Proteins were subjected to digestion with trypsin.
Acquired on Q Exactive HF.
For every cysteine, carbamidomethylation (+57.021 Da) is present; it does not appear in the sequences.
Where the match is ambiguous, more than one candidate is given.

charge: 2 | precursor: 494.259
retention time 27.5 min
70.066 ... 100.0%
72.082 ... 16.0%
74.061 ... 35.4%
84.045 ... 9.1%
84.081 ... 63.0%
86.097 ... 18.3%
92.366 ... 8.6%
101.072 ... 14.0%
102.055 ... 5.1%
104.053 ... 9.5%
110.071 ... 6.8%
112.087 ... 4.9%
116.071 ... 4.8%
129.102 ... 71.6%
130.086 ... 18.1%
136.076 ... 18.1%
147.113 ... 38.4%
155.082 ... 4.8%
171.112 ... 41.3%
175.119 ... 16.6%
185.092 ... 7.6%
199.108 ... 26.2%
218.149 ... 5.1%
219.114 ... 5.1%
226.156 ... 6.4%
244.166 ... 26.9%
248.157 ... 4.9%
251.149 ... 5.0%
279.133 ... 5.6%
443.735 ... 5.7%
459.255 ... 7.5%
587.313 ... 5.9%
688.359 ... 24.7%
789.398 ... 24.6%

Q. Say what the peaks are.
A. y1 +K 147.113; y2 +P 244.166; y4 +SQ 459.255; y5 +Q 587.313; y6 +T 688.359; y8++ +PT 443.735; b2 +TP 199.108; y1-H2O 129.102; y1-NH3 130.086; y2-H2O 226.156; a1 74.061; a2 171.112; P immonium 70.066; Q-NH3 immonium 84.045; K-NH3 immonium 84.081; Q immonium 101.072

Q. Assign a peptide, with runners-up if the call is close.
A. TPTTQSQPK
Confidence: 99%